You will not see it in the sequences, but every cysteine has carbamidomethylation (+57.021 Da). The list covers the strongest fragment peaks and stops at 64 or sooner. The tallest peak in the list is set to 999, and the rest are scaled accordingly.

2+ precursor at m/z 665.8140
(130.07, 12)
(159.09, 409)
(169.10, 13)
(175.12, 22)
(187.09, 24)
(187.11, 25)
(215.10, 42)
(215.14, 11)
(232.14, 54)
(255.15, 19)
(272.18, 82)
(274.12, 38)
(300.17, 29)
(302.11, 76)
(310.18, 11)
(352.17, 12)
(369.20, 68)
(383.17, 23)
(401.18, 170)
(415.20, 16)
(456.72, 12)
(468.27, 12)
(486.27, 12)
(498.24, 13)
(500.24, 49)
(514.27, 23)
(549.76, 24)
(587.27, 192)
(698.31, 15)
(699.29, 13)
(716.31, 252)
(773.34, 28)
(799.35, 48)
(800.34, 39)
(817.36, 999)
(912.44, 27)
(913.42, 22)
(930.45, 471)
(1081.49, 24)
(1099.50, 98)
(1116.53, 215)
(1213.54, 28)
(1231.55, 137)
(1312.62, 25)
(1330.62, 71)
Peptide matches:
  VDWLTESMHGR - confident, 99%
Modifications: none
Formula: C57H87N17O18S
Monoisotopic mass: 1329.6136 Da
Error: -0.1 ppm
Intensity explained: 93%
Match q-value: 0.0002
Observed mass: 1329.613 Da
Residues the ladder does not order: none
Identified fragments: y(1) at 175.12, y(2) at 232.14, y(3) at 369.20, y(4) at 500.24, y(5) at 587.27, y(6) at 716.31, y(7) at 817.36, y(8) at 930.45, y(9) at 1116.53, y(10) at 1231.55, b(2) at 215.10, b(3) at 401.18, b(4) at 514.27, y(3)-NH3 at 352.17, y(6)-H2O at 698.31, y(6)-NH3 at 699.29, y(7)-H2O at 799.35, y(7)-NH3 at 800.34, y(8)-H2O at 912.44, y(8)-NH3 at 913.42, y(8)-H2O 2+ at 456.72, y(9)-H2O 2+ at 549.76, y(10)-H2O at 1213.54, b(3)-H2O at 383.17, a(2) at 187.11, a(4) at 486.27, precursor at 1330.62, internal LT at 215.14, internal WL-CO at 272.18, internal DW-CO at 274.12, internal WL at 300.17, internal DW at 302.11, internal DWL at 415.20, W immonium at 159.09

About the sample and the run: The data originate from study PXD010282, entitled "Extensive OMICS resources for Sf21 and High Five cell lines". The study covers Spodoptera frugiperda and Trichoplusia ni. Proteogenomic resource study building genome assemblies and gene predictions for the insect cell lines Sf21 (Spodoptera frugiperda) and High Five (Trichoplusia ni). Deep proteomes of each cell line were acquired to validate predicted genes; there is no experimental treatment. The sample: strain: High Five; material: cells; extract: tryptic peptides, high pH reversed-phase prefractionated; method: MaxQuant Andromeda peak list, HCD FTMS. The proteins underwent trypsin digestion. Processing: isotope clusters collapsed and converted to charge 1; other peaks left as measured.